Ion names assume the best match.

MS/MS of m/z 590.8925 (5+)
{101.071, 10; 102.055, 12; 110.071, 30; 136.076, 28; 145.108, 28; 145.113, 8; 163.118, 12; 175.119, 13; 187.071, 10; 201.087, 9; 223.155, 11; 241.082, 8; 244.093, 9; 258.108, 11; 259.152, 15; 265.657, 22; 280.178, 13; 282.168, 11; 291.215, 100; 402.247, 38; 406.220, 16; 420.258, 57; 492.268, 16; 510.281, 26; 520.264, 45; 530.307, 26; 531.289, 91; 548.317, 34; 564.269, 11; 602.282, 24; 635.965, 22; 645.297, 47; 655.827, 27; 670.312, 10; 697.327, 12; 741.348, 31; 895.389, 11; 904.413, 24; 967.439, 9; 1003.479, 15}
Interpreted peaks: imm. E (102.055); imm. H (110.071); imm. Y (136.076); whole tag (145.108); int GE (187.071); int EA (201.087); int NE (244.093); int GEA (258.108); b1 (282.168); y1 (291.215); y2-H2O (402.247); y2 (420.258); b3-H2O (492.268); b3 (510.281); b4 (670.312); b5 (741.348); b13^2 (895.389); b6 (904.413); b7 (1003.479)
Leading candidate: [iTRAQ4plex]-HIDC[Carbamidomethyl]AYVYHNENEVGEAIK[iTRAQ4plex]EK[iTRAQ4plex], probability 90%
Molecular formula: C121[13C]9H200N33[15N]3O40S
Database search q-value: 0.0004
From protein: aldose reductase (Akr1b7, Q3UGS8)

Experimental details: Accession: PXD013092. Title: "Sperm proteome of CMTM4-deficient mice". The biological source of the sample is Mus musculus. The proteins underwent trypsin digestion. Acquisition instrument: Q Exactive.